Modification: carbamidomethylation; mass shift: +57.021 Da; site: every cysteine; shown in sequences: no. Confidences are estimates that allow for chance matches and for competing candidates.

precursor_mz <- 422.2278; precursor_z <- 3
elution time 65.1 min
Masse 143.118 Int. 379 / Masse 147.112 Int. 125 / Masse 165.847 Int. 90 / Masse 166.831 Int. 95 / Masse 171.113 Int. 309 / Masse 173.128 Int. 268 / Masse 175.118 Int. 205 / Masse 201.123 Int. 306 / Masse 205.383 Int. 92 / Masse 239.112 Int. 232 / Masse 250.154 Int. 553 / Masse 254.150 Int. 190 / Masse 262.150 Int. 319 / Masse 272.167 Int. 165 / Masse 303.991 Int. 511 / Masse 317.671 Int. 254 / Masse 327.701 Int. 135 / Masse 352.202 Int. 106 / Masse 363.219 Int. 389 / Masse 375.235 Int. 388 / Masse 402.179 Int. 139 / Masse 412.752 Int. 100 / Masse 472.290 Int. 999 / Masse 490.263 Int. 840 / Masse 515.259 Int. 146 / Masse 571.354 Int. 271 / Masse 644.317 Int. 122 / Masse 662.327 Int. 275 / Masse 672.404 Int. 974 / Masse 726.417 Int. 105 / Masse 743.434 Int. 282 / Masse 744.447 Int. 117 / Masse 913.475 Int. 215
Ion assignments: 175.118 is y1 +R, 262.150 is y2 +S, 375.235 is y3 +L, 490.263 is y4 +D, 913.475 is y7 +YFI, 515.259 is b4, 662.327 is b5 +F, 644.317 is b5-H2O, 402.179 is int THY
Suggested sequence: ITHYFIDLSR
Confidence: 99%
Modified residues: none
Calculated mass: 1263.6612 Da
Error: +0.3 ppm
Bonds covered: 7 of 9
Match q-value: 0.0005
Organism: Danio rerio
Observed mass: 1263.662 Da
Residues the ladder does not order: I1-H3
Another precursor seems to contribute: VATVSLPR [z=2] - 171.113 is b2, 472.290 is y4, 571.354 is y5, 672.404 is y6, 743.434 is y7

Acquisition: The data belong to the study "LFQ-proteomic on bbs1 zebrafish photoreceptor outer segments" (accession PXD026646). Organism of origin: Danio rerio. Outer segments isolated from dissected retinae, sucrose gradient enrichment, iST kit digestion (trypsin), iRT spike-in; nanoLC C18 (M-Class) on Q Exactive HF-X, DDA top20 HCD, label-free quantification. Conditions of this sample: material: photoreceptor outer segments (retina); genotype: bbs1 knockout; time: adult, 5 months; extract: sucrose gradient enriched outer segments. Cleaved with trypsin. Dissociation method: HCD.